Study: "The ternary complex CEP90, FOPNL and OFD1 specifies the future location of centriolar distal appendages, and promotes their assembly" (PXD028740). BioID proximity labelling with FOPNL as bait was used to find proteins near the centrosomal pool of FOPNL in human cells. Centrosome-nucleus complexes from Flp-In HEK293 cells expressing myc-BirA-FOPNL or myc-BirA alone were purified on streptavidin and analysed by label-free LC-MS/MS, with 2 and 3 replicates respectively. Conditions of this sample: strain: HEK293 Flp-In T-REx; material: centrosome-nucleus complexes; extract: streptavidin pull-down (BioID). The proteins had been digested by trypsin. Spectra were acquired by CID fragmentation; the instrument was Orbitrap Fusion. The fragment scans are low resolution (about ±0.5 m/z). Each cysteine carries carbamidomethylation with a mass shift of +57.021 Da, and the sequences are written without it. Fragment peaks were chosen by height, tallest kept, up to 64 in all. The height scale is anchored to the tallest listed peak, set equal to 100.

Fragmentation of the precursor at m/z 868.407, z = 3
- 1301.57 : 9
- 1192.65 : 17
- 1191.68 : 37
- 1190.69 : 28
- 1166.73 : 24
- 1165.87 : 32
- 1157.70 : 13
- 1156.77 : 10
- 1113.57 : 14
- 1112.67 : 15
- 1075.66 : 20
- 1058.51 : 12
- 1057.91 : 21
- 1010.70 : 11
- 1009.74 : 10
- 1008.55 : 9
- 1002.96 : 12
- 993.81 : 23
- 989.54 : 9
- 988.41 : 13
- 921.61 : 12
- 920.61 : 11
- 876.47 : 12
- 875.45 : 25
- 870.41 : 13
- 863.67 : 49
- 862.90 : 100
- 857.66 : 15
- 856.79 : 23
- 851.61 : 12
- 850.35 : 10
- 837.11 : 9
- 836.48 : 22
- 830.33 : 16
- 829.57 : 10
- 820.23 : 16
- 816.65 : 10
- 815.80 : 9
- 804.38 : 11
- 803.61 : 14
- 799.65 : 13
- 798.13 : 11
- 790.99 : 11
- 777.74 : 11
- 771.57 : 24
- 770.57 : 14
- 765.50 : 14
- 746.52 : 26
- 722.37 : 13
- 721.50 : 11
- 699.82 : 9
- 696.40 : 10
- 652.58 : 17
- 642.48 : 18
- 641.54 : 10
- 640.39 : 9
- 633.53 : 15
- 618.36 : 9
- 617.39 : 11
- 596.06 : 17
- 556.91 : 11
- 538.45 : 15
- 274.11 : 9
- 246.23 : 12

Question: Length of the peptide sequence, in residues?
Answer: Residues: 22.

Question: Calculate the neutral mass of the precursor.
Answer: 2602.199 Da, the result of (m/z minus 1.00728) times 3.

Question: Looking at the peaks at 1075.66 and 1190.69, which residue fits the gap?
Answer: Spacing 115.03 -> aspartate (D), residue mass 115.03.

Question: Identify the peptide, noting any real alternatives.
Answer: CLSEKDTYDTSIDSLEENLDKK
Estimated confidence: very high, 99%
Other contenders: n/a

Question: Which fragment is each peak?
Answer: 246.23 [a2+]; 274.11 [b2+]; 538.45 [y9++]; 556.91 [b9++]; 596.06 [y10++]; 617.39 [y5+]; 652.58 [y11++]; 746.52 [y6+]; 862.90 [p-H2O+++]; 875.45 [y7+]; 876.47 [y7+ isotope]; 920.61 [b16-H2O++]; 1057.91 [y18++]; 1075.66 [y9+]; 1112.67 [b9+]; 1165.87 [y20++]; 1190.69 [y10+]

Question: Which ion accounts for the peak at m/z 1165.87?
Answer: The ion at m/z 1165.87 is y20++, corresponding to the last 20 residues (SEKDTYDTSIDSLEENLDKK), charge 2+.

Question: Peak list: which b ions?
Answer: b2 and b9.

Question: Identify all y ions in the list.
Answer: y5, y6, y7, y9, y10, y11, y18 and y20.

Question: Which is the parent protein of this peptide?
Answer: Isoform 3 of Ligand-dependent corepressor (LCOR, Q96JN0-3), residues 782 to 803.